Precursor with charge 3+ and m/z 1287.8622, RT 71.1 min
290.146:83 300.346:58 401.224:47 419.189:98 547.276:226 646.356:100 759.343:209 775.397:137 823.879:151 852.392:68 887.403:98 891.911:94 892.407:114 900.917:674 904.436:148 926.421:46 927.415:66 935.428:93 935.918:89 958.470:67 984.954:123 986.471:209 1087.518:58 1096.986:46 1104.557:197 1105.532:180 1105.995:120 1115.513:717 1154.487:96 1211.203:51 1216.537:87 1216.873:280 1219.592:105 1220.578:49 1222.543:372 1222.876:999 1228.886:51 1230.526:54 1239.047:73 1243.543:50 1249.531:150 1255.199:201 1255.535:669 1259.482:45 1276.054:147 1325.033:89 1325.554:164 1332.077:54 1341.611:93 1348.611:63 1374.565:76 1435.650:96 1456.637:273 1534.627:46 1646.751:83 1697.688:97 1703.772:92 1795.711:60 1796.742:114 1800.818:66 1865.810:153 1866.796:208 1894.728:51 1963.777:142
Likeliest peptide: FRENPDQVEPEDGS[+79.9663]DVS[+79.9663]PGPNSEDSIEEVKEDR
Conf.: almost certain
Modified residues: phosphorylation on S14 and phosphorylation on S17
Formula: C152H235N43O71P2
Backbone bonds with an ion: 18 of 32
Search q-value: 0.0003
Protein match: Isoform 3 of Ligand-dependent corepressor (LCOR, Q96JN0-3)
Protein positions: 1261-1293
Residues the ladder does not order: F1-D6, P10-E11, G13-S17, P20-N21, S25-I26, V29-K30, D32-R33
Marked peaks:
* 290.146 = y2
* 419.189 = y3
* 646.356 = y5
* 759.343 = b6
* 775.397 = y6
* 823.879 = y14++
* 852.392 = y15++
* 887.403 = b7
* 891.911 = y16-H2O++
* 892.407 = y16-NH3++
* 900.917 = y16++
* 904.436 = y7
* 935.428 = y17-H3PO4++
* 958.470 = a8
* 984.954 = y18-H3PO4++
* 986.471 = b8
* 1087.518 = y9-NH3
* 1104.557 = y9
* 1115.513 = b9
* 1154.487 = y21-H3PO4++
* 1219.592 = y10
* 1255.199 = p-H3PO4+++
* 1255.535 = p-H3PO4+++ M+1
* 1325.033 = y24-H3PO4++
* 1341.611 = b11
* 1348.611 = y11
* 1435.650 = y12
* 1456.637 = b12
* 1646.751 = y14
* 1697.688 = b15-H3PO4
* 1703.772 = y15
* 1800.818 = y16
* 1963.777 = b17-H3PO4

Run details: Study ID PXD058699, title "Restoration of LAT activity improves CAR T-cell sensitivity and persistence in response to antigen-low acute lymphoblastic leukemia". Organism: Homo sapiens. Proteins were subjected to digestion with trypsin. Mass spectrometer Q Exactive HF-X, fragmentation HCD.